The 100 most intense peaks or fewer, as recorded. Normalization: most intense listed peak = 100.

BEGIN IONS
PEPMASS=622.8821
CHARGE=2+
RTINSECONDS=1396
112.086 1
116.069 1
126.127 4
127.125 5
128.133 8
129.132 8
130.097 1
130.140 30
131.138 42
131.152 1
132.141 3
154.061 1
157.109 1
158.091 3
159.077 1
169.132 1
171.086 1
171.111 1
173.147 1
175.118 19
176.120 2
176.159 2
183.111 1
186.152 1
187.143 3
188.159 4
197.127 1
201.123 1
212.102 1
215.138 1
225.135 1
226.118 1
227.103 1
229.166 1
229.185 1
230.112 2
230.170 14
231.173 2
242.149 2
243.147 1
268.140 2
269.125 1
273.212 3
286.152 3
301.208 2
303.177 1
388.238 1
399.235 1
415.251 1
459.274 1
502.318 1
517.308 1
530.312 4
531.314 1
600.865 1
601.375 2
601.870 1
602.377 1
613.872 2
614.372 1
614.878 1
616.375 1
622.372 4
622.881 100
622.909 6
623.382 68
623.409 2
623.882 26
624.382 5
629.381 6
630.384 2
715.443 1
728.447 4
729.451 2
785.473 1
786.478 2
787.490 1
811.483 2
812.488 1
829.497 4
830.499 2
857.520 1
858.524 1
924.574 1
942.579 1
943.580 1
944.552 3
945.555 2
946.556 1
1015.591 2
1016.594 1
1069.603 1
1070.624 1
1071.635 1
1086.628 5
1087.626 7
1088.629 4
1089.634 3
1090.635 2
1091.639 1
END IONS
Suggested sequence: [+229.1629]-ASAAVVTIQR, probability 0.99
Mods: a TMT 6/10/11-plex tag on the N-terminus
Elemental formula: C51[13C]4H98N15[15N]O16
Theoretical neutral mass: 1243.7451 Da
Mass error: +3.6 ppm
Explained intensity: 87%
Bond coverage: 9 of 9
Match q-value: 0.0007
Matched peaks: 175.118 -> y1; 303.177 -> y2; 517.308 -> y4; 616.375 -> y5; 715.443 -> y6; 786.478 -> y7; 857.520 -> y8; 944.552 -> y9; 301.208 -> b1; 388.238 -> b2; 459.274 -> b3; 530.312 -> b4; 629.381 -> b5; 728.447 -> b6; 829.497 -> b7; 942.579 -> b8; 1070.624 -> b9; 157.109 -> y1-18; 158.091 -> y1-17; 286.152 -> y2-17; 399.235 -> y3-17; 811.483 -> b7-18; 924.574 -> b8-18; 273.212 -> a1; 502.318 -> a4; 613.872 -> p-18^2; 622.881 -> p^2; 159.077 -> internal SA; 171.111 -> internal AV; 183.111 -> internal VT-18; 187.143 -> internal TI-28; 197.127 -> internal TI-18; 201.123 -> internal VT; 212.102 -> internal SAA-18; 215.138 -> internal TI; 230.112 -> internal SAA; 242.149 -> internal IQ; 112.086 -> immonium R-17; 230.170 -> tag ion; 126.127 -> reporter; 127.125 -> reporter; 128.133 -> reporter; 129.132 -> reporter; 130.140 -> reporter; 131.138 -> reporter; 131.152 -> reporter; 132.141 -> reporter+i; 176.120 -> y1+i; 231.173 -> tag ion+i; 531.314 -> b4+i; 614.372 -> p-18^2+i; 614.878 -> p-18^2+2i; 623.382 -> p^2+i; 623.882 -> p^2+2i; 624.382 -> p^2+3i; 630.384 -> b5+i; 729.451 -> b6+i; 812.488 -> b7-18+i; 830.499 -> b7+i; 858.524 -> y8+i; 943.580 -> b8+i; 945.555 -> y9+i; 946.556 -> y9+2i; 1071.635 -> b9+i

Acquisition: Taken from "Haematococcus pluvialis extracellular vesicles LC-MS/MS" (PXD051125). Experimental condition: organism: Haematococcus pluvialis; material: extracellular vesicles from culture medium; treatment: high light (350 µmol/m2/s) and sodium acetate (45 mM) stress; extract: exosome protein extraction kit, tryptic peptides; method: TMT labelling, HPLC fractionation, LC-MS/MS. Enzymatic digestion was performed using trypsin.